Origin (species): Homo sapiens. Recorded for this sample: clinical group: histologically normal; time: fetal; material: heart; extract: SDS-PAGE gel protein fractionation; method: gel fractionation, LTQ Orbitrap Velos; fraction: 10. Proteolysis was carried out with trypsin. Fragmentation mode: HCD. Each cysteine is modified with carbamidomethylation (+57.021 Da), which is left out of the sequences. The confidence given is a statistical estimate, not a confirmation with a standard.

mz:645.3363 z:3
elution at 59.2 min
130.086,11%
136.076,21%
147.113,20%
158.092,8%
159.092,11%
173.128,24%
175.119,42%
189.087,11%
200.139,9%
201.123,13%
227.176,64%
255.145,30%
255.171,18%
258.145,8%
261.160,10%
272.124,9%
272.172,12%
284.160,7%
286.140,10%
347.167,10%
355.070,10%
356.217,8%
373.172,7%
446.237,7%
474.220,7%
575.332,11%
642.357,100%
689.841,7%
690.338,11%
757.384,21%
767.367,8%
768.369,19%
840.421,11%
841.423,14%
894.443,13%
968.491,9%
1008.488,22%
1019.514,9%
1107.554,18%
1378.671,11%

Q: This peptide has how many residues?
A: 18 residues.

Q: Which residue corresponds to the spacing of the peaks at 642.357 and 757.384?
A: The spacing comes out at 115.027. That corresponds to aspartate (D), residue mass 115.027.

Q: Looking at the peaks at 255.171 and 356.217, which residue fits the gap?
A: That is a gap of 101.046, so it matches threonine (T) (residue mass 101.048).

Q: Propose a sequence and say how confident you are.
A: [+42.0106]-LVTSIGDVVNHDPVVGDR
Confidence: 99%
Could also be: -

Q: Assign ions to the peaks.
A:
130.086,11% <?>
136.076,21% <?>
147.113,20% <?>
158.092,8% <y1-NH3>
159.092,11% <?>
173.128,24% <internal-VT-CO>
175.119,42% <y1>
189.087,11% <internal-TS>
200.139,9% <?>
201.123,13% <internal-VT>
227.176,64% <a2>
255.145,30% <?>
255.171,18% <b2>
258.145,8% <internal-SIG>
261.160,10% <?>
272.124,9% <internal-GDV>
272.172,12% <?>
284.160,7% <?>
286.140,10% <internal-IGD>
347.167,10% <y3>
355.070,10% <?>
356.217,8% <b3>
373.172,7% <internal-SIGD>
446.237,7% <y4>
474.220,7% <?>
575.332,11% <?>
642.357,100% <y6>
689.841,7% <y13^2>
690.338,11% <?>
757.384,21% <y7>
767.367,8% <?>
768.369,19% <?>
840.421,11% <y16^2>
841.423,14% <?>
894.443,13% <y8>
968.491,9% <?>
1008.488,22% <y9>
1019.514,9% <?>
1107.554,18% <y10>
1378.671,11% <y13>

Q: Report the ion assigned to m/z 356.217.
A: The signal at m/z 356.217 is annotated b3: the first 3 residues (LVT), charge 1+.

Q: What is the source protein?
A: Glycogen phosphorylase, brain form (PYGB, P11216), residues 623 to 640.